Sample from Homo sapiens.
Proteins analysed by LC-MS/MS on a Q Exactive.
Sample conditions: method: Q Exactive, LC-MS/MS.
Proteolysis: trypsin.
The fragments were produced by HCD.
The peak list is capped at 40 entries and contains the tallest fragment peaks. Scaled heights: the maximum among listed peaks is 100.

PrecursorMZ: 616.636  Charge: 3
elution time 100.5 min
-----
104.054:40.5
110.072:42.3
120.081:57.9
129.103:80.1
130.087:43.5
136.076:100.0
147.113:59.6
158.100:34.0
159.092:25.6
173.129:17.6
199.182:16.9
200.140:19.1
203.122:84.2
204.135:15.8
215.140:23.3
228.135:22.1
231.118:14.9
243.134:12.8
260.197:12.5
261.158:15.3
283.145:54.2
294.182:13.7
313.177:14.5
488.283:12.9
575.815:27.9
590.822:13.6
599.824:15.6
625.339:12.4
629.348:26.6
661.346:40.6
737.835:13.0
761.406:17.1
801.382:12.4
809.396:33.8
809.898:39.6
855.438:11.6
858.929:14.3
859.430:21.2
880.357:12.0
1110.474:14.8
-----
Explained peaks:
| m/z | ion |
|---|---|
| 147.113 | y1 +K |
| 261.158 | y2 +N |
| 488.283 | y4 +NL |
| 625.339 | y5 +H |
| 313.177 | y5++ |
| 809.396 | y14++ |
| 858.929 | y15++ +V |
| 231.118 | b2 +MV |
| 1110.474 | b10 |
| 737.835 | b13++ +LHN |
| 129.103 | y1-H2O |
| 130.087 | y1-NH3 |
| 203.122 | a2 |
| 200.140 | internal NL-CO |
| 228.135 | internal NL |
| 104.054 | Imm-M |
| 110.072 | Imm-H |
| 120.081 | Imm-F |
| 809.898 | y14++ isotope |
| 859.430 | y15++ isotope |
Best hit: MVGSRMFADDLHNLNK (prob. 99%)
Mods: none | Calculated monoisotopic mass: 1846.8818 Da | Bonds covered: 8 of 15 | Protein match: Large ribosomal subunit protein mL51 (MRPL51, Q4U2R6) | Residues: 97-112 | Observed mass: 1846.886 Da